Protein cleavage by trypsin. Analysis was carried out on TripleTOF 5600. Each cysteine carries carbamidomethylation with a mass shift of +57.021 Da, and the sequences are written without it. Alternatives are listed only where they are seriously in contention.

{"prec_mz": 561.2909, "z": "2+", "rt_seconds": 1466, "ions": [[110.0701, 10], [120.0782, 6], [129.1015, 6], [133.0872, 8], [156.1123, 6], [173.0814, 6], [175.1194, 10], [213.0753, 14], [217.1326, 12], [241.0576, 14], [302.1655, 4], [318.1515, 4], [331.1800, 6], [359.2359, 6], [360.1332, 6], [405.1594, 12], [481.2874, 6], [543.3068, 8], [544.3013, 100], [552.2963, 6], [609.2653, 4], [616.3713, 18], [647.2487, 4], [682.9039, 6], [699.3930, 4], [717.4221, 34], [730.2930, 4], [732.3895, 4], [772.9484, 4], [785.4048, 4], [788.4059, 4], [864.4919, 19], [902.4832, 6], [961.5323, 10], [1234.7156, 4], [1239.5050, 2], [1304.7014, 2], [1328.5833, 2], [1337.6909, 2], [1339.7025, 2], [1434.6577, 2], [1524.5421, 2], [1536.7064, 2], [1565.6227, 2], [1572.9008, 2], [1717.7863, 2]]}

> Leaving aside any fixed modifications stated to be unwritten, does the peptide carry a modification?
No, none to report.

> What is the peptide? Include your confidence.
CPFTGTVAIR (99%)

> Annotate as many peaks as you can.
120.0782: Imm-F
175.1194: y1+
359.2359: y3+
405.1594: b3+
552.2963: precursor-H2O++
616.3713: y6+
717.4221: y7+
864.4919: y8+
961.5323: y9+

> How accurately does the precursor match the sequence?
Theoretical m/z = 561.2922, thus error = -2.4 ppm.

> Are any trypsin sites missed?
Missed sites: 0.